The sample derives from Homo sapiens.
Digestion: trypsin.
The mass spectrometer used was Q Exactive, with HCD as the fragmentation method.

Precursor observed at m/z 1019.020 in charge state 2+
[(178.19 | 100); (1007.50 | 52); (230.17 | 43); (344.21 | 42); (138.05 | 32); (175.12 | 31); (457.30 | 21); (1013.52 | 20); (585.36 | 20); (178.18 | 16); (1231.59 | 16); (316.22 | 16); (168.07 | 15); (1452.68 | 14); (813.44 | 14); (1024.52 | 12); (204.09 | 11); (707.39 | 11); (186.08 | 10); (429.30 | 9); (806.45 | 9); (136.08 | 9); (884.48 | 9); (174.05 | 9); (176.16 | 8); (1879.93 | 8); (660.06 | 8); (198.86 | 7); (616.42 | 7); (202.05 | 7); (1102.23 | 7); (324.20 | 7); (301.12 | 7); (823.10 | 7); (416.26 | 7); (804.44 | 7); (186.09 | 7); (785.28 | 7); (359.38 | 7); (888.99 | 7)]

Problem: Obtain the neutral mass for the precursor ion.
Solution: The expression (m/z − 1.00728) × 2 evaluates to 2036.025 Da.

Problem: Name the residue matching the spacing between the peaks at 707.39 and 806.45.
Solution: The spacing comes out at 99.06. That corresponds to valine (V), residue mass 99.07.

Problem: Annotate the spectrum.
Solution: 175.12 (y1 +R), 416.26 (y4 +GAI), 707.39 (y6 +YQ), 806.45 (y7 +V), 1024.52 (y8 +W(+31.99)), 1452.68 (y12), 344.21 (b1 +(+229.16)-N), 457.30 (b2 +L), 585.36 (b3 +Q), 813.44 (b5 +NN), 884.48 (b6 +A), 1013.52 (b7 +E), 1231.59 (b8 +W(+31.99)), 1007.50 (y8-NH3), 316.22 (a1), 429.30 (a2), 186.09 (int(NA)), 136.08 (Y immonium), 230.17 (tag ion)

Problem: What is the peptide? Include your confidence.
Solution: (+229.16)-NLQNNAEW(+31.99)VYQGAIR
ID confidence: probable
Alternatives: none

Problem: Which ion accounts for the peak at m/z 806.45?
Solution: The peak at m/z 806.45 comes from y7, that is, the last 7 residues (VYQGAIR), charge 1+.